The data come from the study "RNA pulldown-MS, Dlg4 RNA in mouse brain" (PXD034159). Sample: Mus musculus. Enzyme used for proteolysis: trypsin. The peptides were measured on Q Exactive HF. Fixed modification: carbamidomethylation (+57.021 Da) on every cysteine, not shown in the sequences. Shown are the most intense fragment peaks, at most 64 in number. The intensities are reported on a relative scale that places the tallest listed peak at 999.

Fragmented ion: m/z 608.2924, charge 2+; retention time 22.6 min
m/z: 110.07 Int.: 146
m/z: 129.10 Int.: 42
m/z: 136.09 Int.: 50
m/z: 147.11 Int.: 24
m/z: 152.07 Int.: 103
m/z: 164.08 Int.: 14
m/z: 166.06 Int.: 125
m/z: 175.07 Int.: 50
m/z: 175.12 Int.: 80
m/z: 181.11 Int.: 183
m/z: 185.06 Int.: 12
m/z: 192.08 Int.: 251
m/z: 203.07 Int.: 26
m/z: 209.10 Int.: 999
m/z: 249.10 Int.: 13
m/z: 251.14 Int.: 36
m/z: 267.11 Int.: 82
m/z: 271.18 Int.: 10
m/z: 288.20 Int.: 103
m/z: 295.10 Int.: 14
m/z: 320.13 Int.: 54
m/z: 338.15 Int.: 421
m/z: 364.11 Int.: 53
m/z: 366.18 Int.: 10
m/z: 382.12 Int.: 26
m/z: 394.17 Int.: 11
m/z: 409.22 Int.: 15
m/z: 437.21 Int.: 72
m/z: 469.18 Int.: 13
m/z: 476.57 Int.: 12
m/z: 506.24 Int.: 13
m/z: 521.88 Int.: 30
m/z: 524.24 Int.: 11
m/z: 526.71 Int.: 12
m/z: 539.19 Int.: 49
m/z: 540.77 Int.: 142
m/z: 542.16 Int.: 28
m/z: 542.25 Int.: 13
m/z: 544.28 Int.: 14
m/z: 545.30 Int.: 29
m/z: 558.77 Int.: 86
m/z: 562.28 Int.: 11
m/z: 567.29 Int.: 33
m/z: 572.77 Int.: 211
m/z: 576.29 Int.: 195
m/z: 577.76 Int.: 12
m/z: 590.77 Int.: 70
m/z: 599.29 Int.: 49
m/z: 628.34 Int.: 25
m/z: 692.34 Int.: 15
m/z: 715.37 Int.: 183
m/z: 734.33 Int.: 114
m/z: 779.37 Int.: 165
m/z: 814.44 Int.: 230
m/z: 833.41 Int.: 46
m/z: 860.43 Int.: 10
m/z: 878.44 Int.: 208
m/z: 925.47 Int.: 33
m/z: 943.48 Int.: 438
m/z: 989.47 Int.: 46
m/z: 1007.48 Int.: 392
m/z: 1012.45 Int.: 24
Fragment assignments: 110.07 (imm. H), 175.12 (y_1), 181.11 (a_2), 209.10 (b_2), 249.10 (int. HE-H2O), 267.11 (int. HE), 271.18 (y_2-NH3), 288.20 (y_2), 320.13 (b_3-H2O), 338.15 (b_3), 366.18 (int. HEV), 409.22 (a_4), 437.21 (b_4), 506.24 (b_5-H2O), 524.24 (b_5), 540.77 (y_9-CH4SO++), 545.30 (y_4), 572.77 (y_9++), 576.29 (parent-CH4SO++), 599.29 (parent-H2O++), 628.34 (y_5-CH4SO), 692.34 (y_5), 715.37 (y_6-CH4SO), 779.37 (y_6), 814.44 (y_7-CH4SO), 860.43 (y_7-H2O), 878.44 (y_7), 943.48 (y_8-CH4SO), 989.47 (y_8-H2O), 1007.48 (y_8)
Sequences that fit:
1. AHEVSM[Oxidation]QELR, 0.99
Mods: oxidation on M6 | Precursor error: -0.9 ppm | Matched intensity: 76% | Bond coverage: 8 of 9 | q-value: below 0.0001 | From protein: Myosin-14 (Myh14, Q6URW6) | Taxon: Mus musculus | Neutral mass: 1214.570 Da